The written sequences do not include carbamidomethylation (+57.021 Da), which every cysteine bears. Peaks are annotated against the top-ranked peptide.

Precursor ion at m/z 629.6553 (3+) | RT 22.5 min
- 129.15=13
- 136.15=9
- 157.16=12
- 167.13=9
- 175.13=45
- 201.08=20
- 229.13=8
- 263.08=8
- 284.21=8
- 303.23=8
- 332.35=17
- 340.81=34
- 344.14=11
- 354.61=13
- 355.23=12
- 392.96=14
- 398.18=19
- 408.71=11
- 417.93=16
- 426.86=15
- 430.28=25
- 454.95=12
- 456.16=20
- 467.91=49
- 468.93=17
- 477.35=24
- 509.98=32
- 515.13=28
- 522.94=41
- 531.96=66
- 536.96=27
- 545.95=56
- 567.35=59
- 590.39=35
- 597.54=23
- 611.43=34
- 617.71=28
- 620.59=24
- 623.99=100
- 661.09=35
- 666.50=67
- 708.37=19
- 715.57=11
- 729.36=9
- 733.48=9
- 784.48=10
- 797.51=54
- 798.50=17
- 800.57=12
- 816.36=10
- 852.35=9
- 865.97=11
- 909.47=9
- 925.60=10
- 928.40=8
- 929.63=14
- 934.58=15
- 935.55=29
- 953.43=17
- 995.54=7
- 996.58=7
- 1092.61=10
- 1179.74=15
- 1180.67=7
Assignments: 129.15 = a1, 157.16 = y1-H2O, 175.13 = y1, 284.21 = y5²⁺, 354.61 = b7²⁺, 398.18 = b8²⁺, 417.93 = b9-H2O²⁺, 426.86 = b9²⁺, 430.28 = y4, 467.91 = y8²⁺, 477.35 = b10²⁺, 536.96 = b11-H2O²⁺, 545.95 = b11²⁺, 567.35 = y5, 590.39 = y11²⁺, 611.43 = b12²⁺, 623.99 = prec-H2O³⁺, 661.09 = b13²⁺, 666.50 = y6, 708.37 = b7, 729.36 = b14²⁺, 797.51 = y7, 798.50 = y7 13C, 800.57 = b16²⁺, 852.35 = b9, 865.97 = y17²⁺, 934.58 = y8, 953.43 = b10, 1092.61 = y10, 1179.74 = y11, 1180.67 = y11 13C
Peptide call: RGATQGHSGTHMVHAALR
ID confidence: 99%
PTMs: none; Calculated monoisotopic mass: 1885.9442 Da; Bonds covered: 11 of 17; Species: Mycolicibacterium smegmatis; Measured neutral mass: 1885.944 Da

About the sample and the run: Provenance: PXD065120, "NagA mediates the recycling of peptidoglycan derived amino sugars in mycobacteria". The sample derives from Mycolicibacterium smegmatis. Sample conditions: material: whole cells; medium: Middlebrook 7H9; time: mid-exponential phase (OD600 0.8); genotype: wild type. Proteins were cut into peptides with trypsin. The peptides were measured on Orbitrap Fusion. Low-resolution MS/MS; allow 0.5 m/z on fragment masses.